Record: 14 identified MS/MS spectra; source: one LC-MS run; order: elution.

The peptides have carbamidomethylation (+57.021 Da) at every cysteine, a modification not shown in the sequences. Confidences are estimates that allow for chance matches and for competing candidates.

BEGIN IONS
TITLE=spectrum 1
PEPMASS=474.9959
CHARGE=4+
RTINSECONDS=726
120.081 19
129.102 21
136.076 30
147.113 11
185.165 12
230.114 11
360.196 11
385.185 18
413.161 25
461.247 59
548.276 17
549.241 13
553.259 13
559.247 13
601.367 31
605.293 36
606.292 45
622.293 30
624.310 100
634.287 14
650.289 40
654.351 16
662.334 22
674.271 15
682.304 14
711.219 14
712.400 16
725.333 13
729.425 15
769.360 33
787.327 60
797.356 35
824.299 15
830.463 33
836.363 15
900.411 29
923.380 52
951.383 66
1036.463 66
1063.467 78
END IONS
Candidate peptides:
  DNCNHSILLTQTQKPK (confidence 90%)
Monoisotopic mass: 1895.9523 Da
Matched intensity: 13%
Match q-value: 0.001
Observed mass: 1895.954 Da
Order taken from the database: D1-L9, T12-P15
Labelled peaks: 830.463 (y7), 601.367 (y5), 129.102 (y1-H2O), 712.400 (y6-NH3), 824.299 (b7-NH3), 729.425 (y6), 711.219 (b6-NH3), 147.113 (y1)

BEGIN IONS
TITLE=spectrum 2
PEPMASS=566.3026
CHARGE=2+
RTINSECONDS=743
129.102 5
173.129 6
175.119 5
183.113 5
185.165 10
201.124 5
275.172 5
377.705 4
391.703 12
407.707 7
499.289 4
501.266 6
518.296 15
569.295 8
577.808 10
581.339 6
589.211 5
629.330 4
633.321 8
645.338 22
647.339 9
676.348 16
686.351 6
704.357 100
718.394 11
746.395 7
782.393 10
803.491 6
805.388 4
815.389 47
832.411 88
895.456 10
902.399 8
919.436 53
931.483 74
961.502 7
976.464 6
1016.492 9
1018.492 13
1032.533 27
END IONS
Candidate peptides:
  LVNESEELAK (confidence 90%)
Monoisotopic mass: 1130.5819 Da
Matched intensity: 17%
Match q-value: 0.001
Observed mass: 1130.591 Da
Order taken from the database: S5-K10
Labelled peaks: 919.436 (y8), 676.348 (y6), 1018.492 (y9), 185.165 (a2), 902.399 (y8-NH3), 201.124 (y2-NH3), 129.102 (y1-H2O), 805.388 (y7)

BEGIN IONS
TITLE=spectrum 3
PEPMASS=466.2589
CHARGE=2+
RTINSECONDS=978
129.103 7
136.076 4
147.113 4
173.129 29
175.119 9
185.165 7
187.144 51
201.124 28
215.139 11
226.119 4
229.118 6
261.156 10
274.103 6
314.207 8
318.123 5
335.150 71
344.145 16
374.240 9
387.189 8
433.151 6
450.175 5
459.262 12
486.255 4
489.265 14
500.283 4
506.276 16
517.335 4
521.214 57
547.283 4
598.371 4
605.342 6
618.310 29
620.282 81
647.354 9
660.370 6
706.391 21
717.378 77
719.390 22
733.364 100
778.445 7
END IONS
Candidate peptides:
  TLVEDLNK (confidence 99%)
Monoisotopic mass: 930.5022 Da
Matched intensity: 30%
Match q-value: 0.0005
Observed mass: 930.503 Da
Order taken from the database: T1-L2
Labelled peaks: 717.378 (y6), 187.144 (a2), 618.310 (y5), 344.145 (int(VED)), 489.265 (y4), 215.139 (b2), 261.156 (y2), 374.240 (y3), 314.207 (b3), 129.103 (y1-H2O), 147.113 (y1)

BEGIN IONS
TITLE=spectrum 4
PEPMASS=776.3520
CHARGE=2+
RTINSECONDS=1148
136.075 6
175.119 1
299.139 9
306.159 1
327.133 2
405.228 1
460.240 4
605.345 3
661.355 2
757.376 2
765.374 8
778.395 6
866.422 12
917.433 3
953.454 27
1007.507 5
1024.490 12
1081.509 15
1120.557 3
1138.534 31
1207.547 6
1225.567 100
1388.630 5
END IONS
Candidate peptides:
  YYSGGASTCSIVMR (confidence 99%)
Monoisotopic mass: 1550.6857 Da
Matched intensity: 90%
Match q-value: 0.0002
Observed mass: 1550.689 Da
Order taken from the database: S10-I11
Labelled peaks: 1225.567 (y12), 1138.534 (y11), 953.454 (y8), 1081.509 (y10), 1024.490 (y9), 866.422 (y7), 299.139 (a2), 765.374 (y6), 136.075 (imm. Y), 1207.547 (y12-H2O), 1388.630 (y13), 605.345 (y5), 327.133 (b2), 405.228 (y3), 175.119 (y1), 306.159 (y2)

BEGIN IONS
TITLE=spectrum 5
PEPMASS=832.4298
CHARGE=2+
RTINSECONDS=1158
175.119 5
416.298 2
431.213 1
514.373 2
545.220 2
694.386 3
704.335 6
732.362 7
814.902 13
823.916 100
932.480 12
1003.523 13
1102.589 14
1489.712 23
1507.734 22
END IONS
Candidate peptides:
  RGYNIQSLAVGNSER (confidence 90%)
Monoisotopic mass: 1662.8438 Da
Matched intensity: 88%
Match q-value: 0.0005
Observed mass: 1662.845 Da
Order taken from the database: G2-L8, G11-E14
Labelled peaks: 823.916 (p-NH3++), 1489.712 (b14), 1507.734 (y14), 1102.589 (b10), 1003.523 (b9), 932.480 (b8), 732.362 (y7), 175.119 (y1), 545.220 (y5-NH3)

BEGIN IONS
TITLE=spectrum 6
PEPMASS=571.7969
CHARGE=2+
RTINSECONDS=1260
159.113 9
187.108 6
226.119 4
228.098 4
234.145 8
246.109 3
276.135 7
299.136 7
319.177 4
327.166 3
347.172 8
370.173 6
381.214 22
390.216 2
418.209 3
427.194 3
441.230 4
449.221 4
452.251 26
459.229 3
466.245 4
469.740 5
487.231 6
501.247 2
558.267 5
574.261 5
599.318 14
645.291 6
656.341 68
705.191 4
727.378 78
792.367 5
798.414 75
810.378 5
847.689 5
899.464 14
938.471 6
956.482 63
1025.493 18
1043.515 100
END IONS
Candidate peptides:
  VSGTAAGFAFSK (confidence 99%)
Monoisotopic mass: 1141.5768 Da
Matched intensity: 84%
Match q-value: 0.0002
Observed mass: 1141.579 Da
Order taken from the database: S11-K12
Labelled peaks: 1043.515 (y11), 727.378 (y7), 798.414 (y8), 656.341 (y6), 956.482 (y10), 452.251 (y4), 381.214 (y3), 599.318 (y5), 899.464 (y9), 159.113 (a2), 347.172 (int(AAGF)), 234.145 (y2), 276.135 (int(AGF)), 187.108 (b2), 938.471 (y10-H2O), 469.740 (y10-H2O++), 226.119 (b3-H2O), 228.098 (int(SGT-H2O)), 441.230 (y9-H2O++), 327.166 (b4-H2O), 246.109 (int(SGT))

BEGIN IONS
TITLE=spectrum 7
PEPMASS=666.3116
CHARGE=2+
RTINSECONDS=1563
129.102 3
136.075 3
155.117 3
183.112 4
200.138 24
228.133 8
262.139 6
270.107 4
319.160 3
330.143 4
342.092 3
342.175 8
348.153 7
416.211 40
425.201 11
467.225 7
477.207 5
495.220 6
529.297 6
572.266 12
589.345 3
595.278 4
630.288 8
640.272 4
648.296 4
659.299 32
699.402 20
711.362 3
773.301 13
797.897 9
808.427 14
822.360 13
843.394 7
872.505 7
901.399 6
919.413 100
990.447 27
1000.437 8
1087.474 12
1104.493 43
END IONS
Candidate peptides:
  NINAPYSFYDK (confidence 99%)
Monoisotopic mass: 1330.6194 Da
Matched intensity: 64%
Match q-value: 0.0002
Observed mass: 1330.609 Da
Order taken from the database: N1-I2, D10-K11
Labelled peaks: 919.413 (y7), 1104.493 (y9), 659.299 (y5), 990.447 (y8), 200.138 (a2), 822.360 (y6), 1087.474 (y9-NH3), 572.266 (y4), 425.201 (y3), 228.133 (b2), 342.175 (b3), 348.153 (int(PYS)), 495.220 (int(PYSF)), 901.399 (y7-H2O), 262.139 (y2), 330.143 (int(PYS-H2O)), 129.102 (y1-H2O), 136.075 (imm. Y)

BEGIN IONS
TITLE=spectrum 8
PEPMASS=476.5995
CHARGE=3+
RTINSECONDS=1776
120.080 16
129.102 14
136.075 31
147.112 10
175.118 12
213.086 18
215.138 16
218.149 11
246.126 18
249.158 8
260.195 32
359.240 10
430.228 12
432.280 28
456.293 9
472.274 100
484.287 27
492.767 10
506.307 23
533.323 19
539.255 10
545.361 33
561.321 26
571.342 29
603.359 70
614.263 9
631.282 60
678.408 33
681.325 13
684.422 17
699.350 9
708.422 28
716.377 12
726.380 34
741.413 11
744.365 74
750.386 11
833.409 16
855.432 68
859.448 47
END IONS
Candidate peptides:
  CKVDAGLLVPDIK (confidence 99%)
Monoisotopic mass: 1426.7854 Da
Matched intensity: 32%
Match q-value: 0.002
Observed mass: 1426.777 Da
Order taken from the database: C1-G6, P10-D11
Labelled peaks: 472.274 (y4), 744.365 (b7), 631.282 (b6), 260.195 (y2), 571.342 (y5), 684.422 (y6), 129.102 (y1-H2O), 147.112 (y1)

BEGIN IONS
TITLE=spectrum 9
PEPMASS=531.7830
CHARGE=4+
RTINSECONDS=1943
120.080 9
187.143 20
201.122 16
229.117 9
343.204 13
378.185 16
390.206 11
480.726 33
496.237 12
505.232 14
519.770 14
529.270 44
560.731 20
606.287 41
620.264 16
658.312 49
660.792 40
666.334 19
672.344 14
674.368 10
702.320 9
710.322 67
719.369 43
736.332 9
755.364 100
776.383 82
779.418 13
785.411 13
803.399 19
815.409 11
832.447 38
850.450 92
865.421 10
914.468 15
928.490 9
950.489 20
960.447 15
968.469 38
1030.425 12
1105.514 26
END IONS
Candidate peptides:
  TLQLLEALHHNVPEGEAPR (confidence 90%)
Monoisotopic mass: 2123.1124 Da
Matched intensity: 26%
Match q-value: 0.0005
Observed mass: 2123.103 Da
Order taken from the database: T1-H10, N11-V12, G15-E16, A17-R19
Labelled peaks: 755.364 (y7), 658.312 (y6), 529.270 (y5), 968.469 (y9), 187.143 (a2), 378.185 (y7++), 343.204 (y3)

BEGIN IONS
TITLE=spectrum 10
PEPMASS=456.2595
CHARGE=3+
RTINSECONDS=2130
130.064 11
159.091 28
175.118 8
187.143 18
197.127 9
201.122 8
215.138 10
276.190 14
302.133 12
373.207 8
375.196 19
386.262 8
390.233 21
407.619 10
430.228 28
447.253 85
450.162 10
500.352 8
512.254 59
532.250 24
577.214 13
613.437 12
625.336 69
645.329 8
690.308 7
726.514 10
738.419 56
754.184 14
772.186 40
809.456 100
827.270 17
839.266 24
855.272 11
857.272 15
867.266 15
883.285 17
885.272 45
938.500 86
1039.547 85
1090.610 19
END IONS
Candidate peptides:
  LTLTEALLHAER (confidence 99%)
Monoisotopic mass: 1365.7616 Da
Matched intensity: 50%
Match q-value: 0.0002
Observed mass: 1365.757 Da
Order taken from the database: L1-T2, A10-E11
Labelled peaks: 809.456 (y7), 938.500 (y8), 1039.547 (y9), 625.336 (y5), 512.254 (y4), 738.419 (y6), 375.196 (y3), 187.143 (a2), 302.133 (int(TEA)), 215.138 (b2), 197.127 (b2-H2O), 175.118 (y1)

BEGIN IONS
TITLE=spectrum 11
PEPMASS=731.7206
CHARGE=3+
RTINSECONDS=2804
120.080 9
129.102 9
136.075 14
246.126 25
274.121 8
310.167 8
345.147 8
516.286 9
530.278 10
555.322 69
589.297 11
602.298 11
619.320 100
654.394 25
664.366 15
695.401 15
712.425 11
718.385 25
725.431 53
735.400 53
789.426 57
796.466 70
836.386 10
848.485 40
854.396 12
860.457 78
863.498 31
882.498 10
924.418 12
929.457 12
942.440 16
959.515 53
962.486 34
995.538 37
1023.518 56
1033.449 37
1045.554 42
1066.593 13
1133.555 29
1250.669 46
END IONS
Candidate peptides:
  IVNTLATLSEQYAAVPM[Oxidation]LSR (confidence 90%)
Monoisotopic mass: 2192.1511 Da
Matched intensity: 49%
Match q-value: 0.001
Observed mass: 2192.140 Da
Order taken from the database: I1-Q11, P16-R20
Labelled peaks: 619.320 (y5), 860.457 (y8), 796.466 (y8-CH4SO), 555.322 (y5-CH4SO), 789.426 (y7), 1023.518 (y9), 725.431 (y7-CH4SO), 1133.555 (y10-H2O), 718.385 (y6), 695.401 (b7-H2O), 136.075 (imm. Y), 602.298 (y5-NH3), 310.167 (y5++)

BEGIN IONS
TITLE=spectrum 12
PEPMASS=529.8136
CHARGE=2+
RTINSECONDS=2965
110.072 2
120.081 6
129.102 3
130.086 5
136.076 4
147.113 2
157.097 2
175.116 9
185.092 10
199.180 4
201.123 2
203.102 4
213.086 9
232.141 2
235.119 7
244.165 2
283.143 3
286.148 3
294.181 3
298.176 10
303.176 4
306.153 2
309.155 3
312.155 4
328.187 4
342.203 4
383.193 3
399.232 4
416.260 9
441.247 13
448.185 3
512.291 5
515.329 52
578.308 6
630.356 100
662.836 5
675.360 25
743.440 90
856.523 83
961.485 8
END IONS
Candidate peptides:
  TTLLDVLAGR (confidence 99%)
Monoisotopic mass: 1057.6132 Da
Matched intensity: 75%
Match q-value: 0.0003
Observed mass: 1057.613 Da
Order taken from the database: none
Labelled peaks: 630.356 (y6), 743.440 (y7), 856.523 (y8), 515.329 (y5), 298.176 (b3-H2O), 185.092 (b2-H2O), 175.116 (y1), 416.260 (y4), 399.232 (y4-NH3), 303.176 (y3), 328.187 (int(LDV)), 342.203 (int(LLD)), 203.102 (b2), 286.148 (y3-NH3), 232.141 (y2)

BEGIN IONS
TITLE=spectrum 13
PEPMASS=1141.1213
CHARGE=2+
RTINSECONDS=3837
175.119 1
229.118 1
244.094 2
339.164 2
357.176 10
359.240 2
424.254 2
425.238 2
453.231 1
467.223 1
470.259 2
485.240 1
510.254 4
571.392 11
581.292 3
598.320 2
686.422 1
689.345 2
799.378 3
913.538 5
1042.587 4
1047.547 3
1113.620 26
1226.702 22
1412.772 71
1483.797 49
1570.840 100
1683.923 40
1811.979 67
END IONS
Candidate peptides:
  QDLIGALSAGEIAENLDLVAIR (confidence 99%)
Monoisotopic mass: 2280.2325 Da
Matched intensity: 97%
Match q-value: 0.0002
Observed mass: 2280.228 Da
Order taken from the database: Q1-D2, G5-A6, G10-E11, N15-L16, L18-V19, A20-I21
Labelled peaks: 1570.840 (y15), 1412.772 (y13), 1811.979 (y18), 1483.797 (y14), 1683.923 (y16), 1113.620 (y10), 1226.702 (y11), 571.392 (y5), 357.176 (b3), 913.538 (y8), 1042.587 (y9), 510.254 (b5-NH3), 581.292 (b6-NH3), 470.259 (b4), 244.094 (b2), 598.320 (b6), 359.240 (y3), 339.164 (b3-H2O), 453.231 (b4-NH3), 686.422 (y6), 229.118 (int(DL)), 175.119 (y1)

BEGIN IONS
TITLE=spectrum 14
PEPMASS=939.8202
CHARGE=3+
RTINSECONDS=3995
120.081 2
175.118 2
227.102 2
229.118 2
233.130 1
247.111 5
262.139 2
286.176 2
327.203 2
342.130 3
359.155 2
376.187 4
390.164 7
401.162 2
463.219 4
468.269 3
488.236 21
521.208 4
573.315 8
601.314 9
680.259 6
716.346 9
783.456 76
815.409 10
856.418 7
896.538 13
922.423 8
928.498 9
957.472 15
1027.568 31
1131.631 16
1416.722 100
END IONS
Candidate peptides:
  TALVDAASVASLITTSECVIVDLPEDK (confidence 90%)
Monoisotopic mass: 2816.4365 Da
Matched intensity: 25%
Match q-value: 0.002
Observed mass: 2816.439 Da
Order taken from the database: T1-L3, V4-C18, P24-E25, D26-K27
Labelled peaks: 1027.568 (y9), 488.236 (y4), 815.409 (y7), 928.498 (y8), 716.346 (y6), 601.314 (y5), 342.130 (int(PED)), 286.176 (b3), 262.139 (y2)

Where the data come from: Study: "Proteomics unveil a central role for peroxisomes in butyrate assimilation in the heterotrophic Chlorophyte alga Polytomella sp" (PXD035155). Material from Polytomella sp. SAG 198.80 was analysed. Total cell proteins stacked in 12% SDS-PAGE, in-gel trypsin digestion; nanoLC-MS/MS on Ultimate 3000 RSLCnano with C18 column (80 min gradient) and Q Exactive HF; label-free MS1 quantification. Sample details: strain: SAG 198.80; material: cells; medium: HAP medium with acetate (1 gC/L); time: exponential growth phase. The digesting enzyme was trypsin. Instrument used: Q Exactive HF.